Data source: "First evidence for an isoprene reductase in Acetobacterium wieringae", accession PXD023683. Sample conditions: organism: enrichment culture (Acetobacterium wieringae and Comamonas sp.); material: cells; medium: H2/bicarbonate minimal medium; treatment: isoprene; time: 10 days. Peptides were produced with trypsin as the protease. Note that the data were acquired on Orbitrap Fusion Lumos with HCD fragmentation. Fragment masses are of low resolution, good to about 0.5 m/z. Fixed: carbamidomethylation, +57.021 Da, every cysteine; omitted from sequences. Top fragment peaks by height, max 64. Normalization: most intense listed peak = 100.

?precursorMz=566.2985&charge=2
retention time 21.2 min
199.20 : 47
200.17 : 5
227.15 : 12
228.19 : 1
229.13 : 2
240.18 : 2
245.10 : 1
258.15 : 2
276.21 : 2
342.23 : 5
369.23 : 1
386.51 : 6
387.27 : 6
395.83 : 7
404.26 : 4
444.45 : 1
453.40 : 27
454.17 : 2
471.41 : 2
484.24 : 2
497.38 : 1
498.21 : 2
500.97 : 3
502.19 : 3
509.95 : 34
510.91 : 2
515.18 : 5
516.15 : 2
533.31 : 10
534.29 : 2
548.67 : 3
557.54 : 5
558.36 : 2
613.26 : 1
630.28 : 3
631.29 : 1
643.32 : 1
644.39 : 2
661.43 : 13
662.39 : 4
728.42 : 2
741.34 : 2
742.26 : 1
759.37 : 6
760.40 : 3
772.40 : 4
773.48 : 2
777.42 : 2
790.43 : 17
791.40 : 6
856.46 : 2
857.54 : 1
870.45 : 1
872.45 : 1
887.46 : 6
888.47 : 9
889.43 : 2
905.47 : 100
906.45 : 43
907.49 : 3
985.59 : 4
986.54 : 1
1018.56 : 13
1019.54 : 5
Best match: LIDEKEQEK
Posterior probability: 0.99
PTMs: none
Elemental formula: C48H82N12O19
Precursor error: +0.5 ppm
Matched intensity: 80%
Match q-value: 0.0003
Peaks accounted for:
mz,ion
276.21,y2
404.26,y3
533.31,y4
661.43,y5
790.43,y6
395.83,y6++
905.47,y7
453.40,y7++
1018.56,y8
509.95,y8++
227.15,b2
342.23,b3
985.59,b8
772.40,y6-H2O
887.46,y7-H2O
888.47,y7-NH3
199.20,a2
534.29,y4 isotope
662.39,y5 isotope
791.40,y6 isotope
889.43,y7-NH3 isotope
906.45,y7 isotope
986.54,b8 isotope
1019.54,y8 isotope